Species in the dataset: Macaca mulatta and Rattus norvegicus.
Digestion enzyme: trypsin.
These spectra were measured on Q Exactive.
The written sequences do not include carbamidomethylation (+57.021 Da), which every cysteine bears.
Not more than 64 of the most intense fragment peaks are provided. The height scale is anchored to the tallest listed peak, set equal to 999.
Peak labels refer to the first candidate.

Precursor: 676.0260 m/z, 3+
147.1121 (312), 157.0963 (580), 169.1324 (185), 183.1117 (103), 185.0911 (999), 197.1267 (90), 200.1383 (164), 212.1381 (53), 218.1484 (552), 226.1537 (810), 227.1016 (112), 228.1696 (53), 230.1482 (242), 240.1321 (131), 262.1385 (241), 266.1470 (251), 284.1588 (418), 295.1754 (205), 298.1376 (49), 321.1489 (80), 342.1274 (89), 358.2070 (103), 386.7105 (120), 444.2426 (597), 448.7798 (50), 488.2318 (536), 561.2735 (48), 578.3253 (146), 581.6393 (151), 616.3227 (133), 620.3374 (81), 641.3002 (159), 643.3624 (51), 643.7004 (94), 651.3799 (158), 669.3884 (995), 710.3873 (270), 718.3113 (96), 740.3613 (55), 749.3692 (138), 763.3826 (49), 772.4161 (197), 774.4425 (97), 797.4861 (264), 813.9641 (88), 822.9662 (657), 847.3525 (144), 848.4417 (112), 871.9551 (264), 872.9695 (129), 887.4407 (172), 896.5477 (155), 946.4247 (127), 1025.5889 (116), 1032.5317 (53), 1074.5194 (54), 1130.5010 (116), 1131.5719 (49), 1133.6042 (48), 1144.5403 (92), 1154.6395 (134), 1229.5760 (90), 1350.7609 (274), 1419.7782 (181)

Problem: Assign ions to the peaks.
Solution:
ion	m/z
y1 +K	147.11
y2 +A	218.15
y4 +PE	444.24
y6 +PK	669.39
y7 +K	797.49
y8 +V	896.55
y8++	448.78
y9 +E	1025.59
y10 +E	1154.64
y12 +PV	1350.76
y15++ +PKS[+79.9663]	871.96
y15+++	581.64
b2 +SP	185.09
b3 +V	284.16
b10	1130.50
b11 +V	1229.58
y2-H2O	200.14
y6-H2O	651.38
y13-H3PO4	1419.78
y13-H3PO4++	710.39
y15-H3PO4++	822.97
b3-H2O	266.15
b6-H3PO4	578.33
b8-H3PO4	774.44
b10-H3PO4	1032.53
a2	157.10
precursor-H3PO4+++	643.36
internal-PV-CO	169.13
internal-PV	197.13
internal-PK	226.15
internal-PE	227.10
internal-VK	228.17
internal-PEA	298.14
internal-PKS[+79.9663]PVE	718.31
precursor-H3PO4+++ M+1	643.70

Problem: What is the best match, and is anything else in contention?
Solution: {"SPVPKS[+79.9663]PVEEVKPKPEAK": "secure"}